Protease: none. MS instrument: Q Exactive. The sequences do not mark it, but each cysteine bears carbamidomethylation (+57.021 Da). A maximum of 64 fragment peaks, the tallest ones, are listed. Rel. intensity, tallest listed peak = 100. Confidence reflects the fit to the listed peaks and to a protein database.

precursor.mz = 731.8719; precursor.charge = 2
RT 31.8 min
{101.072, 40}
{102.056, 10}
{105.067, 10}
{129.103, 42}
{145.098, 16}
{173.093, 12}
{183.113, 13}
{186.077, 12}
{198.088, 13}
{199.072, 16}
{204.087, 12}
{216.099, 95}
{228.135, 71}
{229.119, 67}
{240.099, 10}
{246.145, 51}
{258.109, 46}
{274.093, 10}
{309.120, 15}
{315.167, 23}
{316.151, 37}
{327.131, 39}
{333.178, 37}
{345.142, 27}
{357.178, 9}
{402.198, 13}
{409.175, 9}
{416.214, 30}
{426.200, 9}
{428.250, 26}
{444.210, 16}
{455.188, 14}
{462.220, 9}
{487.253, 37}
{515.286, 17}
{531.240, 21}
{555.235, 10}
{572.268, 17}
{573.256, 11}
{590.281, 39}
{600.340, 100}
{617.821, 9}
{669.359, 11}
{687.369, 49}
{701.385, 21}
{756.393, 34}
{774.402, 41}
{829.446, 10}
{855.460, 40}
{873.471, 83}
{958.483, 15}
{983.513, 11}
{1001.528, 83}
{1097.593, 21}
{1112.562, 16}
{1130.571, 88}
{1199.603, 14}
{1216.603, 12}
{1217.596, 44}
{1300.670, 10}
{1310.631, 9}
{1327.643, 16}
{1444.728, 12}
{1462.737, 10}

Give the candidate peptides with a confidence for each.
1) TAKDALSSVQESQV: 0.99

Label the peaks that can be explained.
imm Q 101.072, imm E 102.056, a2 145.098, b2 173.093, int(SQ-H2O) 198.088, int(SQ) 216.099, y2-H2O 228.135, y2-NH3 229.119, int(QE-H2O) 240.099, y2 246.145, int(QE) 258.109, y3-H2O 315.167, y3-NH3 316.151, int(QES-H2O) 327.131, y3 333.178, int(QES) 345.142, int(VQE) 357.178, int(SSVQ) 402.198, b4 416.214, int(KDAL) 428.250, y4-H2O 444.210, y4 462.220, b5 487.253, y5-H2O 572.268, y5-NH3 573.256, y5 590.281, b6 600.340, b7-H2O 669.359, b7 687.369, b8-H2O 756.393, b8 774.402, b9-H2O 855.460, b9 873.471, y9-H2O 958.483, b10-H2O 983.513, b10 1001.528, b11-H2O 1112.562, b11 1130.571, b12-H2O 1199.603, b12 1217.596, b13-H2O 1327.643, prec 1462.737

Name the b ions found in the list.
b2, b4, b5, b6, b7, b8, b9, b10, b11 and b12.

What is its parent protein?
Apolipoprotein C-III (APOC3, P02656), residues 42 to 55.